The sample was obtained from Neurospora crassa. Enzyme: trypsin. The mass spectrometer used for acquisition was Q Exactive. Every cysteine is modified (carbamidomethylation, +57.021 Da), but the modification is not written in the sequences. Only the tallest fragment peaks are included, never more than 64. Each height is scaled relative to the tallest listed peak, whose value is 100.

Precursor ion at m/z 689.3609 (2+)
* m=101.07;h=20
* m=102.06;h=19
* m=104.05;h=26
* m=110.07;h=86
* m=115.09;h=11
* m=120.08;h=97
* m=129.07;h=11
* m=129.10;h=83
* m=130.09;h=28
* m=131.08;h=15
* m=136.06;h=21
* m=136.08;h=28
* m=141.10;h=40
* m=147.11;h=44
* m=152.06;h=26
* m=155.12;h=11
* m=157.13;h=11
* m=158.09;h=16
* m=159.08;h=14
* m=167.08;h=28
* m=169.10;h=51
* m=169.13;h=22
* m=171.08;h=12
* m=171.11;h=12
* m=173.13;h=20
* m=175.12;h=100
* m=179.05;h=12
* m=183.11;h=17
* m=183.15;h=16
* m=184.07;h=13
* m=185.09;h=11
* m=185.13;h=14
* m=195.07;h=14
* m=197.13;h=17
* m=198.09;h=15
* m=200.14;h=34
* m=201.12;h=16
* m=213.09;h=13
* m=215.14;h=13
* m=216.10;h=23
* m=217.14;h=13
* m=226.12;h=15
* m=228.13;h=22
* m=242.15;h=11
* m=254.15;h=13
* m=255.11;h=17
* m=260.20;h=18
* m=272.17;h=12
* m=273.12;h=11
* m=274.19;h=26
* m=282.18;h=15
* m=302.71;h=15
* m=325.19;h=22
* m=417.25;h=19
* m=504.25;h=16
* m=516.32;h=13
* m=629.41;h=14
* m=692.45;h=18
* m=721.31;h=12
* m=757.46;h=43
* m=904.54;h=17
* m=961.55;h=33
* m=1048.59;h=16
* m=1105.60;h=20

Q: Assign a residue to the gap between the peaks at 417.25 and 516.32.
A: That is a gap of 99.07, so it matches valine (V) (residue mass 99.07).

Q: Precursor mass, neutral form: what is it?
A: That works out to 1376.707 Da: (m/z − 1.00728) × 2.

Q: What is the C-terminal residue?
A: R, arginine.

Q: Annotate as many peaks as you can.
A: imm E at 102.06, imm F at 120.08, y1-NH3 at 158.09, y1 at 175.12, GGT-H2O internal at 198.09, GGT internal at 216.10, GAL internal at 242.15, b4-H2O at 255.11, b4 at 273.12, y3 at 417.25, y4 at 516.32, y5 at 629.41, y7 at 757.46, y9 at 961.55, y10 at 1048.59, y11 at 1105.60

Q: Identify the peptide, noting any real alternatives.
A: GGGTGSGFGALVLER [0.98]

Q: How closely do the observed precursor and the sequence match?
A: Computed m/z 689.3597, giving +1.8 ppm error.